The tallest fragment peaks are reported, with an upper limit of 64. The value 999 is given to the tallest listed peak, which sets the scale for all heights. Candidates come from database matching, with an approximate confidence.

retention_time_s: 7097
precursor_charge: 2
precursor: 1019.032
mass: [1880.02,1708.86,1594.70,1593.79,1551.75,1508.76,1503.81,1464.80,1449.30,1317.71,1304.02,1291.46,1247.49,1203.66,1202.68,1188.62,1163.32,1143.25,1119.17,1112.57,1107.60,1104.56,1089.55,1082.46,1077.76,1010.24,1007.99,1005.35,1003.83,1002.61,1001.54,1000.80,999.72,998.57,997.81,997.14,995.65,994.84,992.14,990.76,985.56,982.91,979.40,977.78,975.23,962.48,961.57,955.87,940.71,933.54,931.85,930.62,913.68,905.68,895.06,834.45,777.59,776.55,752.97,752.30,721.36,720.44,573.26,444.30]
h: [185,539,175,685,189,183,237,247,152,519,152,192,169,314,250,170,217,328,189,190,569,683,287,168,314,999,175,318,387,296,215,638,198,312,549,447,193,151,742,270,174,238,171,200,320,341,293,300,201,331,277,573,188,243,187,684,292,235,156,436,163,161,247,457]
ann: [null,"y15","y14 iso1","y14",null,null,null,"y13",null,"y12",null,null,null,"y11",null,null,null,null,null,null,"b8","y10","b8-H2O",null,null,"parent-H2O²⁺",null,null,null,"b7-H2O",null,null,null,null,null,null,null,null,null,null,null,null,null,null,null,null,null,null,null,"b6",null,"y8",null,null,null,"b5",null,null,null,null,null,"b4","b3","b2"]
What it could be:
* [+229.1629]-VDEFNVSSPQFVGNLR	90%
Theoretical neutral mass: 2036.0530 Da
Share of listed intensity explained: 39%
Protein: Cyclin-H (CCNH, P51946)
Taxon: Homo sapiens
Precursor neutral mass: 2036.049 Da
Stretches of unproven order: P9-R16

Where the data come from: The material is from Homo sapiens. The protein sample was treated with trypsin for digestion. Mass spectrometer: Orbitrap Fusion Lumos. Fragmentation method: CID. The fragment scans are low resolution (about ±0.5 m/z).